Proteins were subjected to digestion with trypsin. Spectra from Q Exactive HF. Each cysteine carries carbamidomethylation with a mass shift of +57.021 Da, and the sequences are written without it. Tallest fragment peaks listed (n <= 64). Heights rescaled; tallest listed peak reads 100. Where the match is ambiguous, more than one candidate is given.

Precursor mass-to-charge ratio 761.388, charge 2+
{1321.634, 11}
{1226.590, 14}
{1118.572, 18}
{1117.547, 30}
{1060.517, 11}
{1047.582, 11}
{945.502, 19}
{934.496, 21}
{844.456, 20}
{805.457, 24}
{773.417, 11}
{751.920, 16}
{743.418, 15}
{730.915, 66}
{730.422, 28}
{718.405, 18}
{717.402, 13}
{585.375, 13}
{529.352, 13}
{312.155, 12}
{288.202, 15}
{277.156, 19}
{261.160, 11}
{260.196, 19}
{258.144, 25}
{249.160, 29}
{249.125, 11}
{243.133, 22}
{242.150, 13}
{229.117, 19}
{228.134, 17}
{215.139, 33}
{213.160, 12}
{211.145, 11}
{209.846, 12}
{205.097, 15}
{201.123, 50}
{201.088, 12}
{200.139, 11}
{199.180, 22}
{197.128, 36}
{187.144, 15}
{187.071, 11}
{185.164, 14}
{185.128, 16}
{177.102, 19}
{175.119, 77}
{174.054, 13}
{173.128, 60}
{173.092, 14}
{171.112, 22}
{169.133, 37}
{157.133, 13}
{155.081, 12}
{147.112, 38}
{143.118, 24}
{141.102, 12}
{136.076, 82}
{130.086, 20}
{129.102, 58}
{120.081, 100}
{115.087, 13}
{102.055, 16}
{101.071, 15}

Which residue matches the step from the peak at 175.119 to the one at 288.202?
Measured gap 113.083 versus residue mass 113.084: a match to leucine or isoleucine (L/I).

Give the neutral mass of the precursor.
The m/z less the proton mass (1.00728), all multiplied by 2, is 1520.761 Da.

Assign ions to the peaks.
ion	m/z
immonium F	120.081
y1	175.119
a2	173.128
b2	201.123
y11	1117.547
b3	258.144
y8	844.456
y9	945.502
immonium E	102.055
y2	288.202
y5	529.352
int VAA	242.150
y7	773.417
y13	1321.634
y10	1060.517

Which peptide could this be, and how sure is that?
SIGFGDTAEDVAALR
Reliability: good
Close rivals: -

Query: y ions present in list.
y1, y2, y5, y7, y8, y9, y10, y11 and y13.